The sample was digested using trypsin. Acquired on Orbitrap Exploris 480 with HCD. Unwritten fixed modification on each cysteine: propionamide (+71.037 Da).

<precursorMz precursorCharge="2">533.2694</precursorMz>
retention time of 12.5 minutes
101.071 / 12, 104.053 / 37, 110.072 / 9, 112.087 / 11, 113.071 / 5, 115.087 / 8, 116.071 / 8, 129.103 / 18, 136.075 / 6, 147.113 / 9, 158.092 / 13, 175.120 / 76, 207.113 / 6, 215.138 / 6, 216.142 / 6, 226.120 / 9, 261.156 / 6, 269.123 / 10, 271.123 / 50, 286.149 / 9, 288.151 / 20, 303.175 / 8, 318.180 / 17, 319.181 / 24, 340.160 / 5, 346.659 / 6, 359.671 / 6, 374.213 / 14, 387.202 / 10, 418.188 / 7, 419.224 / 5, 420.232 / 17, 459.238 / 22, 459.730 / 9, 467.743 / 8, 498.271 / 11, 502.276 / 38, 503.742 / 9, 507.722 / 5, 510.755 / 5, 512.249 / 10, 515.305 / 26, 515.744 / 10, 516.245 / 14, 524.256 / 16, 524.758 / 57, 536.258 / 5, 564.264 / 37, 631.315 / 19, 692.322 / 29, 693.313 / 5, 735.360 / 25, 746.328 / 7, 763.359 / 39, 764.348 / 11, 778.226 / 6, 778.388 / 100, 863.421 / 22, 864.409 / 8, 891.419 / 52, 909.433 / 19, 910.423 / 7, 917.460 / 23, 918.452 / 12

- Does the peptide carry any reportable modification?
  Modifications to report: none.

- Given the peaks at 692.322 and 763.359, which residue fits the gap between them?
  The gap amounts to 71.037; the matching residue is alanine (A) at residue mass 71.037.

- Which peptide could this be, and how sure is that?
  #1 MRFEQAQR (99%)

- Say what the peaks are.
    101.071 imm Q
  104.053 imm M
  112.087 imm R-17
  158.092 y1-17
  175.120 y1
  271.123 b2-17
  286.149 y2-17
  288.151 b2
  303.175 y2
  374.213 y3
  418.188 b3-17
  459.238 y7-17^2
  467.743 y7^2
  502.276 y4
  524.758 prec-17^2
  564.264 b4
  631.315 y5
  692.322 b5
  735.360 a6
  746.328 b6-17
  763.359 b6
  778.388 y6
  863.421 a7
  891.419 b7
  917.460 y7-17